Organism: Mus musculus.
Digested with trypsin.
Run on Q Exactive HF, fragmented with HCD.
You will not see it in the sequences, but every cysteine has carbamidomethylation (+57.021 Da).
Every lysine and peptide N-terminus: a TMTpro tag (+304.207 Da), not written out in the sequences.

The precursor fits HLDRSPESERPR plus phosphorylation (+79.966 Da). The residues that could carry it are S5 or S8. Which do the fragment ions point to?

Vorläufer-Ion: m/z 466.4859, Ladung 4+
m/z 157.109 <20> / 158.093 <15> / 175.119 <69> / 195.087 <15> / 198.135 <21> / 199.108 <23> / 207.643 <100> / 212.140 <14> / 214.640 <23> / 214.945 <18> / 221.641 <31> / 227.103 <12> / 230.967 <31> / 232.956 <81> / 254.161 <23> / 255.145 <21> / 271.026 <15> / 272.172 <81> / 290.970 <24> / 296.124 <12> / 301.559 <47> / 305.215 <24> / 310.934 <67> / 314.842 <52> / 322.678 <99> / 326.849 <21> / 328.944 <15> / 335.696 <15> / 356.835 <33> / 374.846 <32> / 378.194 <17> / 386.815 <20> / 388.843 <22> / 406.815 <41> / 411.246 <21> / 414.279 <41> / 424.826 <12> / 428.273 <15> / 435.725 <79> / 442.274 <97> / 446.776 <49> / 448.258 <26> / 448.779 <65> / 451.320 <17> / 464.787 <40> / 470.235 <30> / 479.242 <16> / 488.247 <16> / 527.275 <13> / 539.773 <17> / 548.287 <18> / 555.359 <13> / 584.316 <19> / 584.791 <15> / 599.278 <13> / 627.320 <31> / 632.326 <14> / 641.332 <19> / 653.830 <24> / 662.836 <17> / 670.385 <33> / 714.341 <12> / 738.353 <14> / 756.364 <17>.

The location is S5: HLDRS[+79.9663]PESERPR. The evidence from y5²⁺ at 322.678 and y7²⁺ at 435.725 fits S5 and not S8.

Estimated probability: 99%
Matched peaks:
157.11	y1-H2O
158.09	y1-NH3
175.12	y1
199.11	internal PE-CO
214.64	y3²⁺
221.64	b1²⁺
227.10	internal PE
254.16	y2-H2O
255.15	y2-NH3
272.17	y2
305.22	cleaved tag
322.68	y5²⁺
335.70	b3²⁺
378.19	y6-H2O²⁺
411.25	y3-NH3
414.28	a1
428.27	y3
435.73	y7²⁺
442.27	b1
448.26	b5-H3PO4²⁺
470.24	y8-H3PO4²⁺
548.29	y9-H3PO4²⁺
555.36	b2
599.28	internal PESER
627.32	y5-NH3
670.39	b3
756.36	y6-NH3